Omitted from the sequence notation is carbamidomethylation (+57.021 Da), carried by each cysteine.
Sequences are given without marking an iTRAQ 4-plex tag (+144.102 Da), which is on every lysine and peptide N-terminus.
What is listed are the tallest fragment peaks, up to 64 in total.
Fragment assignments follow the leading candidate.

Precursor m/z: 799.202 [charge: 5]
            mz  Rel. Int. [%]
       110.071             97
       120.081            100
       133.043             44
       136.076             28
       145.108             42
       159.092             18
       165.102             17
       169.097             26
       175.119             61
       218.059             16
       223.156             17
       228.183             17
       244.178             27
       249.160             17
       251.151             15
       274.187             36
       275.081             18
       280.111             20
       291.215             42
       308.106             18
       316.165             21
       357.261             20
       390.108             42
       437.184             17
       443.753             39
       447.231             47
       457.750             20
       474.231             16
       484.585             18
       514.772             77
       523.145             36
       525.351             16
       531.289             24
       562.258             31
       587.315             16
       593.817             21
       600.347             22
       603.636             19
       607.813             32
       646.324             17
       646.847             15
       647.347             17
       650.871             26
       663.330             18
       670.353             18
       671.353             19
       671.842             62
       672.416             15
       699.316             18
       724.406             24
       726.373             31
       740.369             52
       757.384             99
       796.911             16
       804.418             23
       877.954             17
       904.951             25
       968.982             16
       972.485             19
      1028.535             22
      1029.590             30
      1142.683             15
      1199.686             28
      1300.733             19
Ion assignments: imm. H at 110.07; imm. F at 120.08; imm. C(cam) at 133.04; intact tag at 145.11; imm. W at 159.09; y1 at 175.12; internal HI-CO at 223.16; internal HI at 251.15; internal FC-CO at 280.11; internal FC at 308.11; b6++ at 457.75; b7++ at 514.77; y4 at 531.29; y9++ at 600.35; b13+++ at 603.64; b8++ at 607.81; b14+++ at 646.32; y10++ at 650.87; b9-NH3++ at 663.33; b9++ at 671.84; y11++ at 724.41; b10++ at 740.37; y6 at 757.38; b11++ at 796.91; y12++ at 804.42; y13++ at 877.95; b13++ at 904.95; b14++ at 968.98; b7 at 1028.54; y7 at 1029.59; y9 at 1199.69; y10 at 1300.73
What it could be:
1) KEGSSHNWQHITDQIGMFCFTGLKPEQVER - near certain
Modifications: only the fixed ones | Chemical formula: C167[13C]9H271N48[15N]3O51S2 | Matched intensity: 60% | Bonds covered: 17 of 29 | Measured neutral mass: 3990.974 Da

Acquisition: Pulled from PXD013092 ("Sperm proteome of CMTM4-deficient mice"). The sample material stems from Mus musculus. Conditions of this sample: material: sperm; itraq mix: Cmtm4 knockout and wild type. The proteins had been digested by trypsin. These spectra were measured on Q Exactive.